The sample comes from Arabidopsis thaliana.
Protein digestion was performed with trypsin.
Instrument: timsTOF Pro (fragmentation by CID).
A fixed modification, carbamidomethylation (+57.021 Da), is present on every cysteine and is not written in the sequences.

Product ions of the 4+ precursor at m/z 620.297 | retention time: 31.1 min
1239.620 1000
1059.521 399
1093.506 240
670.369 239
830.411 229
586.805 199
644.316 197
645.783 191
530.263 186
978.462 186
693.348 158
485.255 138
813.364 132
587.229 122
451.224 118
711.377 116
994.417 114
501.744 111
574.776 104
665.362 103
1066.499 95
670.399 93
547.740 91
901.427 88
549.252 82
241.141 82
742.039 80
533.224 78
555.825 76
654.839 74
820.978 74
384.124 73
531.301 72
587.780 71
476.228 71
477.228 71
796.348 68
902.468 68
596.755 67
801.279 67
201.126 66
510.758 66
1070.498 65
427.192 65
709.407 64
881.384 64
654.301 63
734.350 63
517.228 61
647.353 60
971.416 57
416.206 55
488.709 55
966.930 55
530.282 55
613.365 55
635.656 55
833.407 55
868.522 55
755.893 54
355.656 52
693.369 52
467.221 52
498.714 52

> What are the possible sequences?
VGVHHYNGNNVDLGTACGKYFR
Confidence: 99%

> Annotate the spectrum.
451.224 -> y7++; 485.255 -> y3; 501.744 -> y8++; 530.263 -> y9++; 530.282 -> b5; 586.805 -> y10++; 587.780 -> b11-NH3++; 644.316 -> y11++; 665.362 -> a6; 670.369 -> y5; 693.348 -> b6; 813.364 -> y6-NH3; 830.411 -> y6; 901.427 -> y7; 978.462 -> b9; 1059.521 -> y9; 1070.498 -> b20-NH3++

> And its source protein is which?
Large ribosomal subunit protein eL30y (RPL30B, Q8VZ19), residues 69 to 90 (not unique: other genes encoding it, 2).